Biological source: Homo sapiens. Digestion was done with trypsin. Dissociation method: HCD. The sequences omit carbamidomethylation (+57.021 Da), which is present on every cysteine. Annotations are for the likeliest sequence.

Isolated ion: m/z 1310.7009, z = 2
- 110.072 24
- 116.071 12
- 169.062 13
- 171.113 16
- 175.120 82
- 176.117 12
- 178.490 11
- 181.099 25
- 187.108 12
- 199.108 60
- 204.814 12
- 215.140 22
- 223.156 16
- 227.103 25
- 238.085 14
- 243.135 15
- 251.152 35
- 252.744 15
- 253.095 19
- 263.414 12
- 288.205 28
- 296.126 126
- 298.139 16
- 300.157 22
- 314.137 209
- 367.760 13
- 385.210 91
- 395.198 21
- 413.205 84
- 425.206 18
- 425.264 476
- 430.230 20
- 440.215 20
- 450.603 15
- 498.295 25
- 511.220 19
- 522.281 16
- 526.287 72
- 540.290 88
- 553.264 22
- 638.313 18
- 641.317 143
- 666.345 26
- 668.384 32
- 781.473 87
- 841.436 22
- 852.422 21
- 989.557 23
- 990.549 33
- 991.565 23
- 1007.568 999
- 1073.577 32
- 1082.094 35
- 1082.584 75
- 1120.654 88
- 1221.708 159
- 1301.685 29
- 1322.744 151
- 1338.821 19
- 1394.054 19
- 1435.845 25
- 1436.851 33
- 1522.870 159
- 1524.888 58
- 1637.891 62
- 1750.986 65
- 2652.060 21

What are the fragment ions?
175.120 [y1] | 288.205 [y2] | 425.264 [y3] | 540.290 [y4] | 668.384 [y5] | 781.473 [y6] | 1007.568 [y8] | 1120.654 [y9] | 1221.708 [y10] | 1322.744 [y11] | 1435.845 [y12] | 1522.870 [y13] | 1637.891 [y14] | 1750.986 [y15] | 1082.094 [y19²⁺] | 243.135 [b2] | 300.157 [b3] | 522.281 [y4-H2O] | 989.557 [y8-H2O] | 990.549 [y8-NH3] | 1073.577 [y19-NH3²⁺] | 440.215 [b5-H2O] | 638.313 [b7-H2O] | 852.422 [b9-H2O] | 215.140 [a2] | 171.113 [PT-CO internal] | 181.099 [PT-H2O internal] | 199.108 [PT internal] | 223.156 [HL-CO internal] | 227.103 [PE internal] | 251.152 [HL internal] | 253.095 [DH internal] | 296.126 [PTD-H2O internal] | 314.137 [PTD internal] | 413.205 [PTDV internal] | 526.287 [PTDVL internal] | 641.317 [PTDVLD internal] | 110.072 [imm. H] | 1436.851 [y12 M+1]

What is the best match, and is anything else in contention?
1. LEGSAPTDVLDSLTTIPELKDHLR	99%

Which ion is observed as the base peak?
Assignment for m/z 1007.568: y8, i.e. the last 8 residues (PELKDHLR), charge 1+.

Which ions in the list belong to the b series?
b2 and b3.